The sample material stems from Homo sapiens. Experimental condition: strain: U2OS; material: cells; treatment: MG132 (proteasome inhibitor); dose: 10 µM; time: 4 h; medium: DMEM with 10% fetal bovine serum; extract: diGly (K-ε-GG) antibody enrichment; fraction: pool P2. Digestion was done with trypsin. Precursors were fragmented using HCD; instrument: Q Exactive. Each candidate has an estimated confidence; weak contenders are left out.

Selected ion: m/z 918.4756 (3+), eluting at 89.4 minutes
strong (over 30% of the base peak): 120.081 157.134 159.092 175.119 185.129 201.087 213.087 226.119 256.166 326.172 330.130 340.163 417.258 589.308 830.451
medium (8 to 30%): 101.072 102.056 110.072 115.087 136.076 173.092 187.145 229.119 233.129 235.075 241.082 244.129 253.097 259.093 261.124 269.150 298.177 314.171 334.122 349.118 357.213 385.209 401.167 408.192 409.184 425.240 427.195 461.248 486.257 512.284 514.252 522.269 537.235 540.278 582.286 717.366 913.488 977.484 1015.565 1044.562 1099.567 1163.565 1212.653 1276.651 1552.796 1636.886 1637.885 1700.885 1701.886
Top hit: ALAEEPQNSLPDIVIWM(+15.99)LQGDK(+114.04)R - very likely
PTMs: oxidation on M17 and a diglycine remnant of ubiquitin on K22; Formula: C120H193N33O39S; Theoretical neutral mass: 2752.3854 Da; Mass error: +7.1 ppm; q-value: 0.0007; Protein match: Dysferlin (DYSF, O75923); Observed mass: 2752.405 Da; Order not fixed by the main ion series: A1-L2, P6-L10, P11-V14, G20-D21
Ions assigned: imm Q = 101.072 | imm E = 102.056 | a2 = 157.134 | imm W = 159.092 | y1 = 175.119 | b2 = 185.129 | b3 = 256.166 | int. SLP = 298.177 | int. LAE = 314.171 | int. LPD = 326.172 | int. AEE = 330.130 | int. PQN = 340.163 | a4 = 357.213 | b4 = 385.209 | y2 = 417.258 | int. PDIV = 425.240 | int. PQNS = 427.195 | a5 = 486.257 | b5 = 514.252 | int. PQNSL = 540.278 | y8(2+) = 582.286 | y4 = 589.308 | y5 = 717.366 | y6 = 830.451 | y7-CH4SO = 913.488 | y7 = 977.484 | y8-CH4SO = 1099.567 | y8 = 1163.565 | y9-CH4SO = 1212.653 | y9 = 1276.651 | y13-CH4SO = 1636.886 | y13-CH4SO iso1 = 1637.885 | y13 = 1700.885 | y13 iso1 = 1701.886